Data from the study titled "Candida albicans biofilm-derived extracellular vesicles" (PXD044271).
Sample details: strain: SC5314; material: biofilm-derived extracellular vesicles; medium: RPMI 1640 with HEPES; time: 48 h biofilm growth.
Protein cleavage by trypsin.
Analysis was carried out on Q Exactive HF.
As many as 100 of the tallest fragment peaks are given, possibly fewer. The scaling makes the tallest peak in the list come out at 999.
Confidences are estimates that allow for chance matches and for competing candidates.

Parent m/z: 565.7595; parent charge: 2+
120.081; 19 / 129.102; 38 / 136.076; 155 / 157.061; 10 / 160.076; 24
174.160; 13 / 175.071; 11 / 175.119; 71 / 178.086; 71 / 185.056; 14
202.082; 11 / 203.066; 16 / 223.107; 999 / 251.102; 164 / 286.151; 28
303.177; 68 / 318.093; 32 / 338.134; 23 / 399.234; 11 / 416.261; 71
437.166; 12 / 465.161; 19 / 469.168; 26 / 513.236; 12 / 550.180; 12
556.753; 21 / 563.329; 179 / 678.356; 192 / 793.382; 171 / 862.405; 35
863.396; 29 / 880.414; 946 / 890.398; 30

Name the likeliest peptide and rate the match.
  SYSDDFIQR (prob. 99%)

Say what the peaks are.
mz,ion
223.11,a2
880.41,y7
678.36,y5
563.33,y4
793.38,y6
251.10,b2
136.08,immonium Y
416.26,y3
175.12,y1
303.18,y2
862.41,y7-H2O
318.09,internal SDD
863.40,y7-NH3
286.15,y2-NH3
338.13,b3
556.75,prec-H2O(2+)
120.08,immonium F
465.16,internal SDDF
203.07,internal SD
185.06,internal SD-H2O
513.24,y8-H2O(2+)
550.18,b5-H2O
175.07,internal SD-CO
399.23,y3-NH3

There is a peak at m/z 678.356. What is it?
The annotation at m/z 678.356 is y5, which stands for the last 5 residues (DFIQR), charge 1+.

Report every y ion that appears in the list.
y1, y2, y3, y4, y5, y6 and y7.

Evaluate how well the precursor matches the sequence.
The deviation from the calculated m/z of 565.7593 is +0.4 ppm.

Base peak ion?
m/z 223.107: a2, the first 2 residues (SY), charge 1+, minus CO.